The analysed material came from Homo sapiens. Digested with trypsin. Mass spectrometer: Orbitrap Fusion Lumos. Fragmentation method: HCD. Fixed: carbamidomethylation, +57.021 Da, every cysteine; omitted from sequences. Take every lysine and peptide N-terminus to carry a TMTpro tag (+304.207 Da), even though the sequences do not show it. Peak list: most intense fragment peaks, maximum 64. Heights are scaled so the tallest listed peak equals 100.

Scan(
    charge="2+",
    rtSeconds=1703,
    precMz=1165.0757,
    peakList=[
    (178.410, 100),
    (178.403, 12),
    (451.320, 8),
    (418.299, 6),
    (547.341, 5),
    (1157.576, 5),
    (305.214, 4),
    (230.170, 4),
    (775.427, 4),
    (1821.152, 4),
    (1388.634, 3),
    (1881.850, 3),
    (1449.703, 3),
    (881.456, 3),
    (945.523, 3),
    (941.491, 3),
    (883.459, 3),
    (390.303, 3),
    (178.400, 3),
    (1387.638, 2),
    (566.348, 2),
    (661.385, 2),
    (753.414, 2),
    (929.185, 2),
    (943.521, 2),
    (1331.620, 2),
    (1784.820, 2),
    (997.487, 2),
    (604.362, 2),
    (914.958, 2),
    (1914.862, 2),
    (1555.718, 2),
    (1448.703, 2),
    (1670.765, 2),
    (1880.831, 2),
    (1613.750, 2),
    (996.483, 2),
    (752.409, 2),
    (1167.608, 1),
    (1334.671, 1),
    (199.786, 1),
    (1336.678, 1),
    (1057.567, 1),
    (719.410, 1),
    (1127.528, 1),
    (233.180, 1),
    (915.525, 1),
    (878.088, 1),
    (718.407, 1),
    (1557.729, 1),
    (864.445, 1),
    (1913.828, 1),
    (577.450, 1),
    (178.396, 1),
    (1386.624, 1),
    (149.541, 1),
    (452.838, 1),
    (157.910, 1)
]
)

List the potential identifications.
LEGGGGPAGGFEDEGEDK, very high, 99%

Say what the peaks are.
tag ion at 305.214, a1 at 390.303, b1 at 418.299, y1 at 451.320, b2 at 547.341, y2 at 566.348, b3 at 604.362, b4 at 661.385, b5 at 718.407, y4 at 752.409, b6 at 775.427, y5 at 881.456, a8 at 915.525, b8 at 943.521, y6 at 996.483, y6 iso1 at 997.487, b10 at 1057.567, y10 at 1386.624, b13 at 1448.703

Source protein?
ETS domain-containing transcription factor ERF (ERF, P50548), residues 494 to 511.